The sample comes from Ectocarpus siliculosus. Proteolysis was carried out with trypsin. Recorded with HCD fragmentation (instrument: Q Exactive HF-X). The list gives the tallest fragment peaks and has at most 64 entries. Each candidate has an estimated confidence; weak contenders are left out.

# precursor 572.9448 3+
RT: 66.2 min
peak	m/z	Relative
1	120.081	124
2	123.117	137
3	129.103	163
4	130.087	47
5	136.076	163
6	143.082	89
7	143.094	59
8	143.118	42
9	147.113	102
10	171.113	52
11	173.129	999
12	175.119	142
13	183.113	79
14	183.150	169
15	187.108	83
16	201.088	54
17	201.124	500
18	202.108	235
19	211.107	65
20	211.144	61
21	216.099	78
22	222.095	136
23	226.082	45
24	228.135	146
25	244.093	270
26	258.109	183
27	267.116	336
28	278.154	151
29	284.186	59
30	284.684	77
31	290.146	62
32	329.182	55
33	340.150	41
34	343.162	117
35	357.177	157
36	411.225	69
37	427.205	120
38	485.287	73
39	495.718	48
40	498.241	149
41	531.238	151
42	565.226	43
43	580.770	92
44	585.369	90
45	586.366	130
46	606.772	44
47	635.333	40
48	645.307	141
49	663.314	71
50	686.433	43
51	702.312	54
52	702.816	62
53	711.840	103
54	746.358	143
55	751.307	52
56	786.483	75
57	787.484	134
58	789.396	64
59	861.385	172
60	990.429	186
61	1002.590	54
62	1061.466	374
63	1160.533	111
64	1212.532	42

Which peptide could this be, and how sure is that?
SLLNEVAEDTFAHDR - 0.99

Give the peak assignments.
[(120.08, "imm. F"), (143.12, "internal VA-CO"), (171.11, "internal VA"), (173.13, "a2"), (175.12, "y1"), (183.11, "b2-H2O"), (201.09, "internal AE"), (201.12, "b2"), (216.10, "internal NE-CO"), (226.08, "internal NE-H2O"), (228.14, "internal LN"), (244.09, "internal NE"), (290.15, "y2"), (343.16, "internal NEV"), (357.18, "internal LNE"), (411.23, "b4-NH3"), (427.21, "y3"), (495.72, "y8 2+"), (498.24, "y4"), (531.24, "y9 2+"), (580.77, "y10 2+"), (645.31, "y5"), (702.31, "y12 2+"), (702.82, "y12 2+ isotope"), (746.36, "y6"), (861.39, "y7"), (990.43, "y8"), (1061.47, "y9"), (1160.53, "y10")]

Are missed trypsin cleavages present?
Missed sites: 0.

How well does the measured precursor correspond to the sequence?
The expected m/z is 572.9444, making the error +0.6 ppm.